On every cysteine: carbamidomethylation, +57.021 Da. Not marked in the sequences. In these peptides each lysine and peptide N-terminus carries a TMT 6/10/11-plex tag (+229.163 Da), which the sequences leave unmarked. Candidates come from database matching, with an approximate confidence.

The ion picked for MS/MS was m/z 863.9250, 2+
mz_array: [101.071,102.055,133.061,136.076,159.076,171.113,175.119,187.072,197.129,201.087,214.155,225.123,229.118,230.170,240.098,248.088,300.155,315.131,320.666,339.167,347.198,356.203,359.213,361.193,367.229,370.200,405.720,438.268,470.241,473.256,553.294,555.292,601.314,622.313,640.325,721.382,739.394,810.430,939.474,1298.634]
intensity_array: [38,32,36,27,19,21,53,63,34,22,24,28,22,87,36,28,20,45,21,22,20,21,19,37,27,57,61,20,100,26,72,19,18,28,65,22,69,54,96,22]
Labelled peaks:
- 101.07: imm. Q
- 102.06: imm. E
- 133.06: y1
- 159.08: internal-AD-CO
- 171.11: internal-VA
- 187.07: internal-AD
- 201.09: internal-AE
- 229.12: internal-ID
- 230.17: intact tag
- 248.09: y2
- 300.16: internal-VAE
- 315.13: internal-GEQ
- 367.23: b1
- 438.27: b2
- 470.24: b7^2
- 553.29: b3
- 555.29: b9^2
- 622.31: b4-H2O
- 640.33: b4
- 721.38: b5-H2O
- 739.39: b5
- 810.43: b6
- 939.47: b7
Matches:
#1 HADSVAELGEQIDN, 99%
PTMs: only the fixed ones | Formula: C69[13C]4H116N19[15N]O28 | Error: -1.0 ppm | Share of listed intensity explained: 66% | Cleavages seen: 10 of 13 | Termini: one end was not made by the enzyme | Residues whose order the peaks leave open: L8-G9, E10-I12

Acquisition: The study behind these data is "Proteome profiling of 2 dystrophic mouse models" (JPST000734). Origin (species): Mus musculus. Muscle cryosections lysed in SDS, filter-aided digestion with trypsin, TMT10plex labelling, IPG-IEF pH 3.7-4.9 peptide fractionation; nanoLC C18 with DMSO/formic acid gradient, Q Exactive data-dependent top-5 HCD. Recorded for this sample: strain: C57BL/6 background; material: tibialis anterior muscle; health: mixed: healthy and Duchenne muscular dystrophy models; multiplexed genotypes: wild type, mdx, mdx52 (3 mice each); fraction: IEF fraction 09. The proteins had been digested by trypsin. Spectra from Q Exactive, fragmentation method HCD.